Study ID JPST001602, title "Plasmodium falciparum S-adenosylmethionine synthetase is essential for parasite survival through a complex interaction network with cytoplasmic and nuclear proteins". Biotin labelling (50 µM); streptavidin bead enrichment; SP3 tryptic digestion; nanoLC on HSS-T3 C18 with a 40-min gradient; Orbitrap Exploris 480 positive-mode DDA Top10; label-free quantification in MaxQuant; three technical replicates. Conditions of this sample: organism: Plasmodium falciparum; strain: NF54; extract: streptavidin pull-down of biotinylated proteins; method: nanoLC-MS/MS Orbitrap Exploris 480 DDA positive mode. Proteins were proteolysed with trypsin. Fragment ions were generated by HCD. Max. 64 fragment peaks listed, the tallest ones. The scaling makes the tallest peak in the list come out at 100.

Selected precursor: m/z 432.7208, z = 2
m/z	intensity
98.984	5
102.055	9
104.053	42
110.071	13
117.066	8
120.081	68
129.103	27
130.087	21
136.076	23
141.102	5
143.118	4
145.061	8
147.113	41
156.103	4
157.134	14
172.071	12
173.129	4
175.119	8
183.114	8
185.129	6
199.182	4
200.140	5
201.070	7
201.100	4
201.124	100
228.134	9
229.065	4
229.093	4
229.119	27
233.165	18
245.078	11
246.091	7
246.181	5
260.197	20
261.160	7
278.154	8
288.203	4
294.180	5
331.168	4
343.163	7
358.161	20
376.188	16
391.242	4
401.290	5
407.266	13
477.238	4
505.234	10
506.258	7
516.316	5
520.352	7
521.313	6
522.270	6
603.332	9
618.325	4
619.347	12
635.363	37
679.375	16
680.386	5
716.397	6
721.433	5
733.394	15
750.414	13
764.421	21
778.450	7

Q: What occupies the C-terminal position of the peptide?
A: K (lysine).

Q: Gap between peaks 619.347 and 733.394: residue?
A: The match is asparagine (N): gap 114.047, residue mass 114.043.

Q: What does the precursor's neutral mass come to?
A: In daltons, 863.427, from (m/z − 1.00728) × 2.

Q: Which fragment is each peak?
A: 147.113 y1 +K, 278.154 y2 +M, 391.242 y3 +I, 506.258 y4 +D, 619.347 y5 +I, 733.394 y6 +N, 246.091 b2 +MN, 129.103 y1-H2O, 130.087 y1-NH3, 229.065 b2-NH3, 104.053 imm M

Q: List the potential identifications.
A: MNIDIMK (confident)

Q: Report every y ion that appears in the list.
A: y1, y2, y3, y4, y5 and y6.

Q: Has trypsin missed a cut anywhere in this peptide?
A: Missed sites: 0.

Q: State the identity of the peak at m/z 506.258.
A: You are looking at y4 at m/z 506.258, which corresponds to the last 4 residues (DIMK), charge 1+.